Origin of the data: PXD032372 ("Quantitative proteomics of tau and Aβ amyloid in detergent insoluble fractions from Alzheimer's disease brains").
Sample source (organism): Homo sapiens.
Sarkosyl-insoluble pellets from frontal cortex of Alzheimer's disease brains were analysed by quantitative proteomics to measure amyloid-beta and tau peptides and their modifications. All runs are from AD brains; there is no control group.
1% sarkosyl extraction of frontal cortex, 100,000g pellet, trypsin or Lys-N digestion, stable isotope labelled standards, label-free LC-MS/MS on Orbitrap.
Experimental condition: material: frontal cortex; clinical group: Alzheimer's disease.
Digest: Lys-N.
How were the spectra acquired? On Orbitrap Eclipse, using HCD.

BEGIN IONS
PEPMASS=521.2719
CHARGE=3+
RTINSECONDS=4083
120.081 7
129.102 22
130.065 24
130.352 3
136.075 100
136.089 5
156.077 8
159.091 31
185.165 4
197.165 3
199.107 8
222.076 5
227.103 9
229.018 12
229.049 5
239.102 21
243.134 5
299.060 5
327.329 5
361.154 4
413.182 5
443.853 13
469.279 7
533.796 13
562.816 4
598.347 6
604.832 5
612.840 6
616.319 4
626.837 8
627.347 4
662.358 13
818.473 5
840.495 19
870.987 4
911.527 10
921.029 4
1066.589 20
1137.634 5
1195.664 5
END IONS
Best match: KARLEIEPEWAYG
Certainty: 90%
Modifications: none
Error: +0.1 ppm
Backbone bonds with an ion: 5 of 12
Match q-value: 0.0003
From protein: Peptidyl-prolyl cis-trans isomerase FKBP3 (FKBP3, Q00688)
Position in protein: 187-199
Taxon: Homo sapiens
Peak identities: {"136.075": "immonium Y", "159.091": "immonium W", "199.107": "internal-EP-28", "227.103": "internal-EP", "239.102": "y2", "243.134": "internal-LE", "413.182": "internal-PEW", "469.279": "b8^2+", "533.796": "b9^2+", "626.837": "b10^2+", "662.358": "b11^2+", "840.495": "b7", "1066.589": "b9"}